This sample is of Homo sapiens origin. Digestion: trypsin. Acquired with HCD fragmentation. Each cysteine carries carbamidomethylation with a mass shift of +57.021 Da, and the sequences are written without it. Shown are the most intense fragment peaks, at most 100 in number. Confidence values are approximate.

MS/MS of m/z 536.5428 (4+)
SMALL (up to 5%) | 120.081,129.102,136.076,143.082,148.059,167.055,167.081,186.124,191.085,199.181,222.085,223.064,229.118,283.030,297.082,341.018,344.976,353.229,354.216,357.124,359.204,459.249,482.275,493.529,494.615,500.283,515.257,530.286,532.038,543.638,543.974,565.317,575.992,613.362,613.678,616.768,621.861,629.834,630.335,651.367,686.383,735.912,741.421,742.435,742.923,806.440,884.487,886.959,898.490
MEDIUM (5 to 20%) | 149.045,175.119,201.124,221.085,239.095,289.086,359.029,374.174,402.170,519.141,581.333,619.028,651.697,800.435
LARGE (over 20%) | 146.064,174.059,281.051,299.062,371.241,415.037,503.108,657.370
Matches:
1. [Acetyl]-MDIIFGRNRKEQLEPVR, very strong
PTMs: acetylation on the N-terminus | Elemental formula: C93H155N29O27S | Calculated monoisotopic mass: 2142.1368 Da | Mass error: +2.5 ppm | Explained intensity: 52% | Protein match: Beta,beta-carotene 15,15'-dioxygenase (BCO1, Q9HAY6) | Protein positions: 1-17 | Residues whose order the peaks leave open: G6-E11, P15-V16
Fragment matches: y(1) +R at 175.119; y(3) +PV at 371.241; y(3)++ at 186.124; y(4) +E at 500.283; y(5) +L at 613.362; y(6) +Q at 741.421; y(12)+++ at 494.615; y(13)+++ +F at 543.638; y(14)+++ +I at 581.333; y(15)+++ +I at 619.028; y(16)+++ +D at 657.370; b(1) +[Acetyl]-M at 174.059; b(2) +D at 289.086; b(3) +I at 402.170; b(4) +I at 515.257; b(14)++ at 886.959; y(3)-H2O at 353.229; y(3)-NH3 at 354.216; y(4)-H2O at 482.275; y(13)-NH3++ at 806.440; a(1) at 146.064; a(3) at 374.174; precursor-H2O++++ at 532.038; internal-DI-CO at 201.124; internal-DI at 229.118; imm(F) at 120.081; y(13)+++ iso1 at 543.974